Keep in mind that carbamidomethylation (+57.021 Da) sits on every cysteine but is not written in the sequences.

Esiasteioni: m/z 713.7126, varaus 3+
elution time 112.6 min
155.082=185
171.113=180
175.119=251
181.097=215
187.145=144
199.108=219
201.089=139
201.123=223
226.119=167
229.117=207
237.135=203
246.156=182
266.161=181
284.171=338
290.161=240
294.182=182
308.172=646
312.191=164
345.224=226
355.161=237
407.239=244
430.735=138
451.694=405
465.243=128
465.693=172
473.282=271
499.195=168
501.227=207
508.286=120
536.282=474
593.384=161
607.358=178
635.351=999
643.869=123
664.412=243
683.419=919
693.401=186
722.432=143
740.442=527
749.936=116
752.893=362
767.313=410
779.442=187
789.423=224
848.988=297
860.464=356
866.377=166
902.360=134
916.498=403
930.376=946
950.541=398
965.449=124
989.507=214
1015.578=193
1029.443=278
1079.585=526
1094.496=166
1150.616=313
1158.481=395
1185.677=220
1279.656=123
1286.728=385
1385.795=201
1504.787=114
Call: GIHVEVPGAEAEN(-17.03)LGPLQVAR (confidence 75%)
Precursor neutral mass: 2138.116 Da
Assignments: 175.119 = y1 | 246.156 = y2 | 345.224 = y3 | 473.282 = y4 | 683.419 = y6 | 740.442 = y7 | 950.541 = y9 | 1079.585 = y10 | 1150.616 = y11 | 1279.656 = y12 | 1504.787 = y15 | 752.893 = y15^2 | 171.113 = b2 | 308.172 = b3 | 407.239 = b4 | 536.282 = b5 | 635.351 = b6 | 789.423 = b8 | 860.464 = b9 | 430.735 = b9^2 | 989.507 = b10 | 290.161 = b3-18 | 508.286 = a5 | 607.358 = a6 | 155.082 = internal-PG | 201.089 = internal-AE | 201.123 = internal-VE-28 | 226.119 = internal-PGA | 229.117 = internal-VE | 237.135 = internal-HV | 355.161 = internal-PGAE | 465.243 = internal-HVEV

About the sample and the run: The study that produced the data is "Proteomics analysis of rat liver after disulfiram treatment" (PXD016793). Sample organism: Rattus norvegicus. The digesting enzyme was trypsin. Measured on Q Exactive (HCD).